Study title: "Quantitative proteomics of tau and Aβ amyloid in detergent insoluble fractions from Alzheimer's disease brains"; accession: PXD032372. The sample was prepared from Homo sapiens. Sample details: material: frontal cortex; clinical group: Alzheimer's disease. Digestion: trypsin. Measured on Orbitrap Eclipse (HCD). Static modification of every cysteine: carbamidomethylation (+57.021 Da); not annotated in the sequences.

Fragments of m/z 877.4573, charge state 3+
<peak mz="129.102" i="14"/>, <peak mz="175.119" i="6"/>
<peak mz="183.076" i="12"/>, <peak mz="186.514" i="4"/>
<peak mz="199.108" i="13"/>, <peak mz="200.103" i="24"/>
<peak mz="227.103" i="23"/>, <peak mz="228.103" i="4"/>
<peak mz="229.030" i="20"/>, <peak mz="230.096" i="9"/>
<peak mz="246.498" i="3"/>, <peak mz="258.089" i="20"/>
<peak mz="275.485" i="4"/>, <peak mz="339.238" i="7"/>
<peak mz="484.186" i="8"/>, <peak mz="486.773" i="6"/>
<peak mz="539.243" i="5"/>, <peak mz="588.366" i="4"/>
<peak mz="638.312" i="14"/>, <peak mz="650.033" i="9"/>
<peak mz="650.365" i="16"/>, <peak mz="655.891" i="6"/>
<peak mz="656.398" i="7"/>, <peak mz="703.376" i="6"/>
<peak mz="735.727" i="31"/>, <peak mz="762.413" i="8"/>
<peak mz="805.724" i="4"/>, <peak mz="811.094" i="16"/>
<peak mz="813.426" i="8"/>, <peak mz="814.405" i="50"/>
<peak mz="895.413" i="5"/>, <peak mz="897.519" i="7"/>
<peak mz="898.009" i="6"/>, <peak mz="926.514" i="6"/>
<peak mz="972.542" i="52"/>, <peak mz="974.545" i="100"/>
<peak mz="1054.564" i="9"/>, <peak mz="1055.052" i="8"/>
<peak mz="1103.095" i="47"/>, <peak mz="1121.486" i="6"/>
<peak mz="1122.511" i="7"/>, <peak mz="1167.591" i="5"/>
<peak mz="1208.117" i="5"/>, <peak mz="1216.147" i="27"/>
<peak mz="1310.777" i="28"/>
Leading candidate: AQPEPCPGPTGEVPLKPLSSSGGLVR, probability 0.90
Modified residues: only the fixed ones | Calculated mass: 2629.3534 Da | Matched intensity: 65% | Bond coverage: 10 of 25 | Organism: Homo sapiens | Observed mass: 2629.350 Da | Order taken from the database: A1-Q2, P7-G8, P9-V13, P14-K16, P17-L18, S19-V25
Fragment annotation:
175.119	y1
183.076	b2-NH3
199.108	internal PT
200.103	b2
227.103	internal PE
230.096	internal PC-CO
258.089	internal PC
339.238	internal PLK
484.186	internal PEPC
486.773	y10 2+
539.243	internal PGPTGE
655.891	y13 2+
656.398	y13 2+ isotope
762.413	y8
811.094	y24 3+
897.519	y18 2+
972.542	y10
974.545	y20 2+
1054.564	y21 2+
1103.095	y22 2+
1167.591	y23 2+
1216.147	y24 2+
1310.777	y13